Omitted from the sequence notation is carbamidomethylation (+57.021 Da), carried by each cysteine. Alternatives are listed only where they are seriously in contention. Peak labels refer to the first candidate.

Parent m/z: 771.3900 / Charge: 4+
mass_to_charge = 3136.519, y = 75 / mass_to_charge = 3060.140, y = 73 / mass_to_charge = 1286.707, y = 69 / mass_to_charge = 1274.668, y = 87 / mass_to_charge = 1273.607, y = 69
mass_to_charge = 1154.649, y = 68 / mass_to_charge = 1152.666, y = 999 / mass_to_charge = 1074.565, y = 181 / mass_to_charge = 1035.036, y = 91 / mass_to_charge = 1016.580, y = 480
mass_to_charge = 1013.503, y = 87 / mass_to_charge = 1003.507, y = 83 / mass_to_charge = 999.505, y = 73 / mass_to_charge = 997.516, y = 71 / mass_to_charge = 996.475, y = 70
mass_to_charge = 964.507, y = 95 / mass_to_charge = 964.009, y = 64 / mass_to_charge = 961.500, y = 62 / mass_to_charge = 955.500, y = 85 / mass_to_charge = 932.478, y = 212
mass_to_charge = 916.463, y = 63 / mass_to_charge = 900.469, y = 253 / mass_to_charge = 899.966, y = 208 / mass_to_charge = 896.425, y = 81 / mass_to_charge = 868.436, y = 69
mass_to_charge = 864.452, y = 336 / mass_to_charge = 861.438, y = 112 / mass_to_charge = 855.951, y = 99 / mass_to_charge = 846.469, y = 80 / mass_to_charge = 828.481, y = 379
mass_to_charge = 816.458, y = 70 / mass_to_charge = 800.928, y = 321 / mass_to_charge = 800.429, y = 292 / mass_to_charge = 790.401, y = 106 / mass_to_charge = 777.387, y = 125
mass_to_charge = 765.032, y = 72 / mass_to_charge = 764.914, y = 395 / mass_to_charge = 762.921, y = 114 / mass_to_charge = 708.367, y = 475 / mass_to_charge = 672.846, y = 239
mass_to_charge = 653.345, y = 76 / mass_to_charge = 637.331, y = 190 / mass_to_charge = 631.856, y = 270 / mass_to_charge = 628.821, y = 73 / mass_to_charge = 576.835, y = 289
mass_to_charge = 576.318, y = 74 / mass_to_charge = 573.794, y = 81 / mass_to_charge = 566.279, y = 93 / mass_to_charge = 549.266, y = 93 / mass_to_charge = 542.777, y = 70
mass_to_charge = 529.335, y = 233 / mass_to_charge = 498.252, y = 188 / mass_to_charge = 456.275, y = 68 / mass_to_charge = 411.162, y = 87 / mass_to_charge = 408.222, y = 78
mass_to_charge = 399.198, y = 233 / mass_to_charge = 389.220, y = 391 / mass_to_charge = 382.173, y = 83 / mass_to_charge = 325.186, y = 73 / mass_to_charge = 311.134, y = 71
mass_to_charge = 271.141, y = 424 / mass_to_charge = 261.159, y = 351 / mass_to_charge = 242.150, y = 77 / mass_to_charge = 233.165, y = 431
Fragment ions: 242.150 -> VAA internal; 271.141 -> b4; 382.173 -> b5-NH3; 399.198 -> b5; 566.279 -> b7-H2O; 628.821 -> y13-NH3^2+; 637.331 -> y13^2+; 653.345 -> y6; 672.846 -> y14^2+; 708.367 -> y15^2+; 764.914 -> y16^2+; 790.401 -> y7; 800.429 -> y17^2+; 800.928 -> y17^2+ isotope; 855.951 -> y18-NH3^2+; 861.438 -> y8; 864.452 -> y18^2+; 896.425 -> b10-H2O; 899.966 -> y19^2+; 900.469 -> y19^2+ isotope; 932.478 -> y9; 955.500 -> y20-NH3^2+; 961.500 -> y30^3+; 964.009 -> y20^2+; 964.507 -> y20^2+ isotope; 996.475 -> b11-NH3; 999.505 -> y21^2+; 1003.507 -> y10; 1013.503 -> b11; 1035.036 -> y22^2+; 1074.565 -> y11
Leading candidate: GAAAQGQTQTVAAQAQALAAQAAAAAHAAQAHR isolated at M+1 (85%); something else (15%)
Modified residues: none
Species: Homo sapiens
Residues the ladder does not order: G1-A3, G6-V11, Q21-A22, A28-R33

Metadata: The material is from Homo sapiens. The sample: strain: UT-7; material: cultured cells; fraction: SCX fraction 4; method: Q Exactive, label-free. Digested with trypsin. Fragmentation mode: HCD.